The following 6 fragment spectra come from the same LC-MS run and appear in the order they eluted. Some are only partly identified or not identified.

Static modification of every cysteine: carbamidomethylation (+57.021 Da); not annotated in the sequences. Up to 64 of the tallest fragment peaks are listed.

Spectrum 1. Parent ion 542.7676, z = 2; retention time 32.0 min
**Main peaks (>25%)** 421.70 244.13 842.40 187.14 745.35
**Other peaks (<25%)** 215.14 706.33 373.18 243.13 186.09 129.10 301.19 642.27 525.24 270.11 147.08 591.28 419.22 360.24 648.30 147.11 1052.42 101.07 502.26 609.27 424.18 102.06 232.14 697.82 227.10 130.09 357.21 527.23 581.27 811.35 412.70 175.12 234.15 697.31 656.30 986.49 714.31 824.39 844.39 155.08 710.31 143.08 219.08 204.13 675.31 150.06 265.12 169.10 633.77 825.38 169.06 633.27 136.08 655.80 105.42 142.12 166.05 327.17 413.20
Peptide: IEPPNDGQSK
Confidence in the match: high
Other possibilities: none
Chemical formula: C45H73N13O18
Precursor mass error: +0.9 ppm
Fragment assignments: y8^2+ 421.70, y8 842.40, y7 745.35, a2 215.14, y7^2+ 373.18, b2 243.13, int GQ 186.09, y1-H2O 129.10, y4 419.22, y6 648.30, y1 147.11, Imm-Q 101.07, int PPNDGQ 609.27, int PPND 424.18, Imm-E 102.06, int EP 227.10, y1-NH3 130.09, y8-H2O^2+ 412.70, y2 234.15, y8-H2O 824.39, y8-NH3 825.38

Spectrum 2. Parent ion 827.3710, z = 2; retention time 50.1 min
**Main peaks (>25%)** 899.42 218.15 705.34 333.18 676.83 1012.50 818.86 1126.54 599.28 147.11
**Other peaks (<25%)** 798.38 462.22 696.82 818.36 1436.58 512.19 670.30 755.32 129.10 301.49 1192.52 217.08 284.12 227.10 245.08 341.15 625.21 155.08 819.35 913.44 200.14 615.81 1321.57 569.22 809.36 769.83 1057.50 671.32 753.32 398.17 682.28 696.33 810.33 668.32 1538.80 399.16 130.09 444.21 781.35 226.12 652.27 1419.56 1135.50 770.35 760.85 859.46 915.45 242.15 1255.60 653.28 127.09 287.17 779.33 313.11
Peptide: DEGPENLTQAHEDAK
Confidence in the match: high
Other possibilities: none
Chemical formula: C67H104N20O29
Precursor mass error: -0.2 ppm
Fragment assignments: y8 899.42, y2 218.15, y13^2+ 705.34, y3 333.18, y12^2+ 676.83, y9 1012.50, precursor-NH3^2+ 818.86, y10 1126.54, y5 599.28, y1 147.11, y7 798.38, y4 462.22, y13-NH3^2+ 696.82, precursor-H2O^2+ 818.36, b13 1436.58, b7 755.32, y1-H2O 129.10, b11 1192.52, a2 217.08, int EGP 284.12, int PE 227.10, b2 245.08, int PEN 341.15, b6-NH3 625.21, int GP 155.08, y2-H2O 200.14, b12 1321.57, int GPEN 398.17, y13-H2O^2+ 696.33, y12-NH3^2+ 668.32, y1-NH3 130.09, y4-H2O 444.21, y7-NH3 781.35, b13-NH3 1419.56, y14-H2O^2+ 760.85, y11 1255.60, y6-NH3 653.28, int GP-CO 127.09

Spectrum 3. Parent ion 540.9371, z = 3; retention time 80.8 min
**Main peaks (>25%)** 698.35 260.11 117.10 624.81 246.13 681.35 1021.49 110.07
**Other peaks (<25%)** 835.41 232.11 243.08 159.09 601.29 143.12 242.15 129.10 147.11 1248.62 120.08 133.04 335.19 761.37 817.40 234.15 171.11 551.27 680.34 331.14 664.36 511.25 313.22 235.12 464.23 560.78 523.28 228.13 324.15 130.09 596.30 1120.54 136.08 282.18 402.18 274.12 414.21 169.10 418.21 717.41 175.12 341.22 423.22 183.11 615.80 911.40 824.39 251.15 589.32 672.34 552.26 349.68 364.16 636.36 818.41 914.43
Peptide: VCIGAVWHPHETSK
Confidence in the match: high
Other possibilities: none
Chemical formula: C72H109N21O20S
Precursor mass error: +1.0 ppm
Fragment assignments: y6 698.35, b2 260.11, y11^2+ 624.81, int CI-CO 246.13, y12^2+ 681.35, y8 1021.49, Imm-H 110.07, y7 835.41, a2 232.11, y5 601.29, int IG-CO 143.12, int IGA 242.15, y1-H2O 129.10, y1 147.11, y11 1248.62, Imm-C(cam) 133.04, y3 335.19, y13^2+ 761.37, y7-H2O 817.40, y2 234.15, int IG 171.11, y6-H2O 680.34, int CIG 331.14, y8^2+ 511.25, int HP 235.12, y4 464.23, y9^2+ 560.78, int GAV 228.13, int WH 324.15, y1-NH3 130.09, y10^2+ 596.30, int CIGA 402.18, int CI 274.12, int GAVW 414.21, y7^2+ 418.21, int IGAV 341.22, int VWH 423.22, y11-H2O^2+ 615.80, y12-H2O^2+ 672.34, y9-NH3^2+ 552.26, y6^2+ 349.68, int PHE 364.16

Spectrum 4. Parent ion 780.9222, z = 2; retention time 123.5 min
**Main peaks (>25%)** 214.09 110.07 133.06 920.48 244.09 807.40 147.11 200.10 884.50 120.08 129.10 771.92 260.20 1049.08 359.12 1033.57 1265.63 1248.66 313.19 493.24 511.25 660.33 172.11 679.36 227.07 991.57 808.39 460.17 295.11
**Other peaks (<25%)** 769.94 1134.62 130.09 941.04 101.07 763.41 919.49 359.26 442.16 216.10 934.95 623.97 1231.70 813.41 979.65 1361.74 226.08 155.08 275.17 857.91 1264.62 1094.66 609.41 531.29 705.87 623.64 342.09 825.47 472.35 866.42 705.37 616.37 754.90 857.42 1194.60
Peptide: QALNTLLFEQQQK
Confidence in the match: high
Other possibilities: none
Chemical formula: C69H113N19O22
Precursor mass error: -0.6 ppm
Fragment assignments: y7 920.48, y6 807.40, y1 147.11, b2 200.10, b8-NH3 884.50, Imm-F 120.08, y1-H2O 129.10, precursor-H2O^2+ 771.92, y8 1033.57, y10 1248.66, b3 313.19, b5-NH3 511.25, y5 660.33, a2 172.11, y9 1134.62, y1-NH3 130.09, a1 101.07, y11 1361.74, y2 275.17, y4 531.29
Probable co-eluting peptide: DQDTLTQHGIHDGLTVHLVIK [z=3] - b2 244.09, y2 260.20, b3 359.12, y3 359.26, b4 460.17, y4 472.35, y5 609.41, y10 1094.66

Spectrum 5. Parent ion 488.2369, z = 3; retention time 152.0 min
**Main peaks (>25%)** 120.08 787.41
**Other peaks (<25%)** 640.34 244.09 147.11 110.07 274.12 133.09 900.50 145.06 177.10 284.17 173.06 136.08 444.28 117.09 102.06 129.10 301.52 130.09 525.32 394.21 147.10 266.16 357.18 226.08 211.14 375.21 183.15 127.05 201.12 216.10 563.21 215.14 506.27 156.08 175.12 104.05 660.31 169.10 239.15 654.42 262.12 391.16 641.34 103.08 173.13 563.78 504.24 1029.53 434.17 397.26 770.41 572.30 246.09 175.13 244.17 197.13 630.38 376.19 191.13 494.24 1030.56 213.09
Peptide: DGFNELFDQLHK
Confidence in the match: high
Other possibilities: none
Chemical formula: C66H95N17O21
Precursor mass error: +0.0 ppm
Fragment assignments: Imm-F 120.08, y6 787.41, y5 640.34, int NE 244.09, y1 147.11, Imm-H 110.07, y7 900.50, a2 145.06, y2 284.17, b2 173.06, Imm-E 102.06, y1-H2O 129.10, y1-NH3 130.09, y4 525.32, y6^2+ 394.21, y2-H2O 266.16, int NEL 357.18, int NE-H2O 226.08, int NE-CO 216.10, b5 563.21, y8-H2O^2+ 506.27, int FN 262.12, int FNE 391.16, y9-NH3^2+ 563.78, int FNEL 504.24, y8 1029.53, b4 434.17, y3 397.26, y9^2+ 572.30, int LFD 376.19, int DQLH 494.24

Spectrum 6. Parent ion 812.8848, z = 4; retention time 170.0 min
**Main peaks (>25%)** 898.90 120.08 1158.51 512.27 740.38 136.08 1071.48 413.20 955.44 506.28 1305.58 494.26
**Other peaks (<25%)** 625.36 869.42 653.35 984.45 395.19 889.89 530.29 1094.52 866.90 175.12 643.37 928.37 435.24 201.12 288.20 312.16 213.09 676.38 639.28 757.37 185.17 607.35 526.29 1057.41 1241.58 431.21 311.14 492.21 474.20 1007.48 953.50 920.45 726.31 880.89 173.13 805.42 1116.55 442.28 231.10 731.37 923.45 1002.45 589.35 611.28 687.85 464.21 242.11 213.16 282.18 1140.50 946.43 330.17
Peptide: IVSGNDHLVMLTVDGDLFTCGCGEQGQLGR
Confidence in the match: low
Other possibilities: none
Fragment assignments: Imm-F 120.08, b20^2+ 1094.52, y1 175.12, a2 185.17, y13-H2O^2+ 726.31, b2 213.16, b3-H2O 282.18

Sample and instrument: Recorded for this sample: organism: Gallus gallus; fraction: high-pH fraction 7. Enzyme: trypsin. Fragmentation: HCD; instrument: Q Exactive.